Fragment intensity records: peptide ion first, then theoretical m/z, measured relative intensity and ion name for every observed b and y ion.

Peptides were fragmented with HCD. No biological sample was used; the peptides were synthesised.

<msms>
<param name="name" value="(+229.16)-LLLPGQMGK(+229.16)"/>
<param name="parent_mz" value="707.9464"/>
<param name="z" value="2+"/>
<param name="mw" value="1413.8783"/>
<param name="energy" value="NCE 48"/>
<mzs>343.254 376.276 433.297 456.338 564.338 569.422 692.396 749.418 846.471</mzs>
<intensities>999 110 170 579 130 130 20 70 200</intensities>
<assignment>"b1" "y1" "y2" "b2" "y3" "b3" "y4" "y5" "y6"</assignment>
</msms>

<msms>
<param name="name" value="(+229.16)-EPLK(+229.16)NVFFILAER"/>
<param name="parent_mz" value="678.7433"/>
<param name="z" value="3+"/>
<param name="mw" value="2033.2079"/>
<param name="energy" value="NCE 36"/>
<mzs>175.119 304.162 359.213 375.199 456.266 463.807 488.283 520.829 569.350 570.363 601.367 643.897 717.431 733.440 748.435 773.974 789.982 830.516 838.508 866.034 895.504 930.555 994.572 1040.651 1108.615</mzs>
<intensities>529 30 599 60 30 150 70 300 40 350 80 430 609 90 140 470 30 220 999 100 280 180 80 10 140</intensities>
<assignment>"y1" "y2" "b1" "y3" "b2" "b4^2" "y4" "b5^2" "b3" "b6^2" "y5" "b7^2" "b8^2" "y10^2" "y6" "b9^2" "y11^2" "b10^2" "y12^2" "b11^2" "y7" "b12^2" "y8" "b5" "y9"</assignment>
</msms>

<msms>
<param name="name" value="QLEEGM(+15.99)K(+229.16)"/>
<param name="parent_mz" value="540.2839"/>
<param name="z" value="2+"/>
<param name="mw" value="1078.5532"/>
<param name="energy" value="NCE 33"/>
<mzs>242.150 371.193 376.276 419.713 523.311 580.333 709.375 838.418</mzs>
<intensities>280 150 999 60 210 829 430 539</intensities>
<assignment>"b2" "b3" "y1" "y5^2" "y2" "y3" "y4" "y5"</assignment>
</msms>

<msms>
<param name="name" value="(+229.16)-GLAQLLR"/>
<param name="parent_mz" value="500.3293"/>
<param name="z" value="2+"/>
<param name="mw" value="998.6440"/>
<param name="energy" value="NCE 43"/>
<mzs>175.119 287.192 288.203 400.276 401.287 471.313 529.346 599.371 600.383 712.456 713.467</mzs>
<intensities>999 170 100 270 80 430 30 649 200 150 70</intensities>
<assignment>"y1" "b1" "y2" "b2" "y3" "b3" "y4" "b4" "y5" "b5" "y6"</assignment>
</msms>

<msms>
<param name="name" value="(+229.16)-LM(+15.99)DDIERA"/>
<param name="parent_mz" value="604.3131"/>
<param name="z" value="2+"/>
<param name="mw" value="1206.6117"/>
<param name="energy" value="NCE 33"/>
<mzs>246.156 343.254 375.199 488.283 490.290 559.789 603.310 605.317 718.337 720.344 833.428 865.372 962.470</mzs>
<intensities>110 70 10 280 20 80 160 999 20 110 30 10 30</intensities>
<assignment>"y2" "b1" "y3" "y4" "b2" "b7^2" "y5" "b3" "y6" "b4" "b5" "y7" "b6"</assignment>
</msms>

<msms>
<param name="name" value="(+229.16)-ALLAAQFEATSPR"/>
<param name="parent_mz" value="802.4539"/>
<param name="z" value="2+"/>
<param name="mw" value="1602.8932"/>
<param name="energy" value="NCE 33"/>
<mzs>175.119 272.172 301.207 359.204 414.291 460.251 527.375 531.289 598.413 660.331 669.450 797.508 807.400 935.458 944.577 1006.495 1073.619 1077.532 1144.656 1190.616 1245.704 1303.700 1332.736 1429.789</mzs>
<intensities>110 210 839 120 959 70 999 470 519 70 310 400 150 150 110 320 200 460 70 320 50 240 40 20</intensities>
<assignment>"y1" "y2" "b1" "y3" "b2" "y4" "b3" "y5" "b4" "y6" "b5" "b6" "y7" "y8" "b7" "y9" "b8" "y10" "b9" "y11" "b10" "y12" "b11" "b12"</assignment>
</msms>

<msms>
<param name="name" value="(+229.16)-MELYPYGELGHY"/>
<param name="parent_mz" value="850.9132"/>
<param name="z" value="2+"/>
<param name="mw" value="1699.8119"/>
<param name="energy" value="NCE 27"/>
<mzs>319.140 361.211 376.162 489.246 490.253 603.337 618.288 675.310 760.376 766.401 838.373 863.453 935.426 1026.517 1083.538 1098.489 1211.573 1212.581 1325.665 1340.616 1382.686</mzs>
<intensities>470 60 370 200 190 280 40 130 629 999 30 40 310 170 110 60 50 480 360 30 719</intensities>
<assignment>"y2" "b1" "y3" "y4" "b2" "b3" "y5" "y6" "b11^2" "b4" "y7" "b5" "y8" "b6" "b7" "y9" "y10" "b8" "b9" "y11" "b10"</assignment>
</msms>

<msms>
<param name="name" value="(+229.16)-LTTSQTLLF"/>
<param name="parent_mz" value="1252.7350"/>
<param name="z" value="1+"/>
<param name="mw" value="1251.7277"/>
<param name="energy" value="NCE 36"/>
<mzs>279.170 343.254 444.302 545.350 632.382 760.440 861.488 974.572 1087.656</mzs>
<intensities>20 569 539 380 400 859 999 380 140</intensities>
<assignment>"y2" "b1" "b2" "b3" "b4" "b5" "b6" "b7" "b8"</assignment>
</msms>

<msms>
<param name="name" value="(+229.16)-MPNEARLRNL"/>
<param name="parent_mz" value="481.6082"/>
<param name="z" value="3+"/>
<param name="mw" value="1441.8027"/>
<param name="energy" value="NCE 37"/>
<mzs>132.102 246.145 336.219 361.211 371.738 402.246 436.259 458.263 464.747 493.281 515.330 521.289 541.807 572.306 599.340 701.349 772.386 1082.607</mzs>
<intensities>60 30 10 999 709 150 30 40 140 10 210 70 290 380 30 380 30 20</intensities>
<assignment>"y1" "y2" "y5^2" "b1" "y6^2" "y3" "y7^2" "b2" "b6^2" "y8^2" "y4" "b7^2" "y9^2" "b3" "b8^2" "b4" "b5" "y9"</assignment>
</msms>

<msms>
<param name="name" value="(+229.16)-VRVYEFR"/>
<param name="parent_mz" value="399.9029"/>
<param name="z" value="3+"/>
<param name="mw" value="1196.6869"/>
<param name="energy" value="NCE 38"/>
<mzs>175.119 243.174 292.708 307.650 322.187 329.239 374.239 435.235 438.761 451.230 512.295 614.293 713.362 876.514</mzs>
<intensities>569 470 70 20 999 260 170 50 330 240 50 230 100 10</intensities>
<assignment>"y1" "b2^2" "b3^2" "y4^2" "y2" "b1" "b4^2" "y6^2" "b5^2" "y3" "b6^2" "y4" "y5" "b5"</assignment>
</msms>

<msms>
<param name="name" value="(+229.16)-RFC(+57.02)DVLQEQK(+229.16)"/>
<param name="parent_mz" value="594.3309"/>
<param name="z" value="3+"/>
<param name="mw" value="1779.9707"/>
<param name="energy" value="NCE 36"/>
<mzs>193.639 252.671 347.189 376.276 386.271 404.702 454.237 504.334 510.779 574.808 633.377 639.329 703.358 761.435 808.397 874.520 907.466 973.588 1020.550 1148.608 1277.651 1395.714 1405.710</mzs>
<intensities>20 10 20 290 20 999 240 280 210 260 330 140 40 240 200 90 140 100 110 40 30 10 10</intensities>
<assignment>"b1^2" "y2^2" "b3^2" "y1" "b1" "b4^2" "b5^2" "y2" "b6^2" "b7^2" "y3" "b8^2" "b9^2" "y4" "b4" "y5" "b5" "y6" "b6" "b7" "b8" "y9" "b9"</assignment>
</msms>